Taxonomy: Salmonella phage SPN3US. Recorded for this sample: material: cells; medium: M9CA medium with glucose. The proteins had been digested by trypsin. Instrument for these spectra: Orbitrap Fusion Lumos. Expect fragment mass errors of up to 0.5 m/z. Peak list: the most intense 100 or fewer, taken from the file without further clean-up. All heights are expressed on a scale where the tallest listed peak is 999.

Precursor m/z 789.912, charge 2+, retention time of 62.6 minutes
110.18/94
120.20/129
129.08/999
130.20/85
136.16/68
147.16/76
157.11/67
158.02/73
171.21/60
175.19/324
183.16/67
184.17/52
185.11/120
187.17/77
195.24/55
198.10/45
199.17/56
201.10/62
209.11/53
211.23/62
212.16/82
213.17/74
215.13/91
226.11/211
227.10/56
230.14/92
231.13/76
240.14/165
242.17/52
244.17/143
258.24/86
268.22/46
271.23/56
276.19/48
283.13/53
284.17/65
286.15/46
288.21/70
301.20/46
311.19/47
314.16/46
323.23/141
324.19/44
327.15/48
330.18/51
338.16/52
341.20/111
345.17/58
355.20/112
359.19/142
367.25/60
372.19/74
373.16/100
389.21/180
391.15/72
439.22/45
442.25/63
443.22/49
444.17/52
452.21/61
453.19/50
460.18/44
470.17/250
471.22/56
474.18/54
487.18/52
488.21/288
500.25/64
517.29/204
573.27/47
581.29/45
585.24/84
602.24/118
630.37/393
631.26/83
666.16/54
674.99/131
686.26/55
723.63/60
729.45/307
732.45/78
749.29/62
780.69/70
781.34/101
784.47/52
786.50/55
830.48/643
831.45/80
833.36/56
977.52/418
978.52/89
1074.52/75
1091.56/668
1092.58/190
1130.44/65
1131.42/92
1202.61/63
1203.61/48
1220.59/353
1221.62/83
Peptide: N(+0.98)DKENFTVLQTIR - 0.95
Mods: deamidation on N1
Chemical formula: C68H111N19O24
Calculated monoisotopic mass: 1577.8049 Da
Intensity explained: 51%
Cleavages seen: 11 of 12
Measured neutral mass: 1577.809 Da
Residues the ladder does not order: N1-D2
Ion assignments:
y9: 1091.56
y7: 830.48
y8: 977.52
y5: 630.37
y10: 1220.59
y1: 175.19
y6: 729.45
b4: 488.21
b4-H2O: 470.17
y4: 517.29
y9+i: 1092.58
y3: 389.21
b3: 359.19
y11^2: 674.99
immonium F: 120.20
b5: 602.24
b3-H2O: 341.20
y8+i: 978.52
b5-NH3: 585.24
y10+i: 1221.62
y5+i: 631.26
y7+i: 831.45
y3-NH3: 372.19
y1-NH3: 158.02
y2: 288.21
y1-H2O: 157.11
y4-NH3: 500.25
y10-H2O: 1202.61
b6: 749.29
y2-NH3: 271.23
b7-NH3: 833.36
a4: 460.18